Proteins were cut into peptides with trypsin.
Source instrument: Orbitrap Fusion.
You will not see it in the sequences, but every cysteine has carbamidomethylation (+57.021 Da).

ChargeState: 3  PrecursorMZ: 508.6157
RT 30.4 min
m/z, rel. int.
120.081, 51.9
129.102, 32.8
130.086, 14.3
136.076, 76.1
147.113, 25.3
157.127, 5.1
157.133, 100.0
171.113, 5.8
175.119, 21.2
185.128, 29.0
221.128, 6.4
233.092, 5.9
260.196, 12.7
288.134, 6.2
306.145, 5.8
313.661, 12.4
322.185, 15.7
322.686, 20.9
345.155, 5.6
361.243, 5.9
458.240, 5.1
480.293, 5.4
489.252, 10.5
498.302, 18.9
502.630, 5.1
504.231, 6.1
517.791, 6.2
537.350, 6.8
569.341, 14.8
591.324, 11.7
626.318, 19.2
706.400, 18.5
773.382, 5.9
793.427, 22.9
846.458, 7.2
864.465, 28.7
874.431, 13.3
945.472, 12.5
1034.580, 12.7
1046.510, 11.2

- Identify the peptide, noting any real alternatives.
  ALGTFGLASHAHTIK, probability 99%

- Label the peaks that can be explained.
  147.113 -> y1 +K | 260.196 -> y2 +I | 361.243 -> y3 +T | 498.302 -> y4 +H | 569.341 -> y5 +A | 706.400 -> y6 +H | 793.427 -> y7 +S | 864.465 -> y8 +A | 1034.580 -> y10 +GL | 517.791 -> y10++ | 591.324 -> y11++ +F | 185.128 -> b2 +AL | 129.102 -> y1-H2O | 130.086 -> y1-NH3 | 480.293 -> y4-H2O | 846.458 -> y8-H2O | 157.133 -> a2 | 171.113 -> int LG | 288.134 -> int GTF-H2O | 306.145 -> int GTF | 120.081 -> immonium F

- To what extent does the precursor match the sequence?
  The expected m/z is 508.6158, making the error -0.2 ppm.